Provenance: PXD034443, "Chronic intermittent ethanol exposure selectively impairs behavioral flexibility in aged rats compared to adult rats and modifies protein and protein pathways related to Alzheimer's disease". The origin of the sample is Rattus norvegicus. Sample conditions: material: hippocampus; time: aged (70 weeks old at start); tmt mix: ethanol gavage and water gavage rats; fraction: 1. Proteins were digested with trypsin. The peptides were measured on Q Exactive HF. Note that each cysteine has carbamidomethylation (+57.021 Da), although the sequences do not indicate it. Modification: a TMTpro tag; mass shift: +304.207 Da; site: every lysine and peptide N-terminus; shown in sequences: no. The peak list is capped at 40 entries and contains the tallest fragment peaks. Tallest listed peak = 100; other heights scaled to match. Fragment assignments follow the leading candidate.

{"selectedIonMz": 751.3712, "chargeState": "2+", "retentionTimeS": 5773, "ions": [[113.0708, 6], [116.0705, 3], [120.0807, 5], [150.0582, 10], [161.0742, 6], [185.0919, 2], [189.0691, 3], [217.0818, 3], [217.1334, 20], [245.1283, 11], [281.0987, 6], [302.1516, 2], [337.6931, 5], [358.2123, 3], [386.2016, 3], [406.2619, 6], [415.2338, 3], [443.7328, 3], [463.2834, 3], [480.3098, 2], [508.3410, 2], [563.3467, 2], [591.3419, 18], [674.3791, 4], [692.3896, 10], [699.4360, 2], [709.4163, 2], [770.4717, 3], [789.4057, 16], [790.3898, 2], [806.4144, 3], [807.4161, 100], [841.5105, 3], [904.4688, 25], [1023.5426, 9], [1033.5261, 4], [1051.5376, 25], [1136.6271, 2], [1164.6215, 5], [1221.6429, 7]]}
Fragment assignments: 120.0807 immonium F; 150.0582 y1; 161.0742 int. GM-CO; 189.0691 int. GM; 217.0818 int. TD; 217.1334 int. PF-CO; 245.1283 int. PF; 281.0987 y2; 302.1516 int. LGM; 358.2123 int. PFL; 406.2619 b1; 415.2338 int. PFLG; 463.2834 b2; 563.3467 a3; 591.3419 b3; 674.3791 b4-H2O; 692.3896 b4; 789.4057 b5-H2O; 790.3898 b5-NH3; 807.4161 b5; 904.4688 b6; 1023.5426 a7; 1033.5261 b7-H2O; 1051.5376 b7; 1136.6271 a8; 1164.6215 b8; 1221.6429 b9
Suggested sequence: TGQTDPFLGMM (0.99)
Modifications: only the fixed ones
Calculated mass: 1500.7277 Da
Matched intensity: 89%
Bonds covered: 10 of 10
Protein match: NAD-dependent protein deacetylase sirtuin-2 (Sirt2, Q5RJQ4)
Residues: 253-263
Protein's organism: Rattus norvegicus
Cleavage: one end was not made by the enzyme